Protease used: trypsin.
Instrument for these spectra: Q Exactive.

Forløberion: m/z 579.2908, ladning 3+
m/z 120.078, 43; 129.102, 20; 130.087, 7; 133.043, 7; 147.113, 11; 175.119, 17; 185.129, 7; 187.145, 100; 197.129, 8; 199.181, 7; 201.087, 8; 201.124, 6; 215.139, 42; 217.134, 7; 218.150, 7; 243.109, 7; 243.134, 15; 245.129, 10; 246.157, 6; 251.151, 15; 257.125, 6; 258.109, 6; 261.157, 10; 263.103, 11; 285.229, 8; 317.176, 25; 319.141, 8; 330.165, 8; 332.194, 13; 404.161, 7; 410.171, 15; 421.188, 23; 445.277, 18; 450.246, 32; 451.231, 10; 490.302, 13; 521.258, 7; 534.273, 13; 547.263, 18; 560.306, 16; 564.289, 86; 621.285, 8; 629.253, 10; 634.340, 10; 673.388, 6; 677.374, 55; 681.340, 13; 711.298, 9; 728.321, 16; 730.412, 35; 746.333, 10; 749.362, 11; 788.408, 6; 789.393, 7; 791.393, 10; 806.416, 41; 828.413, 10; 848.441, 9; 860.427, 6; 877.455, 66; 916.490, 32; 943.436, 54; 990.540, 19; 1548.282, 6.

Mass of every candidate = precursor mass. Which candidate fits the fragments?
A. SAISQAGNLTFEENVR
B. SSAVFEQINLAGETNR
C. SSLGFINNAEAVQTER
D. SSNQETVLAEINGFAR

SSNQETVLAEINGFAR (D). How many b and y ions does each candidate match? 2 for A, 2 for B, 1 for C and 9 for D.

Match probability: 99%
Annotation: y1+ (175.119), y2+ (246.157), int. NGF (319.141), int. ETV (330.165), y4+ (450.246), y5-NH3+ (547.263), y5+ (564.289), b6-H2O+ (629.253), y6+ (677.374), b7-H2O+ (728.321), b7+ (746.333), y7-H2O+ (788.408), y7-NH3+ (789.393), y7+ (806.416), y8-NH3+ (860.427), y8+ (877.455), y9+ (990.540)
Probably mixed in: DKYDVVAVVDLSTDAK, charge 3, m/z 579.97; its peaks: y1+ (147.113), y2+ (218.150), y5+ (521.258), b5+ (621.285), y6+ (634.340), b7+ (791.393), y8+ (848.441)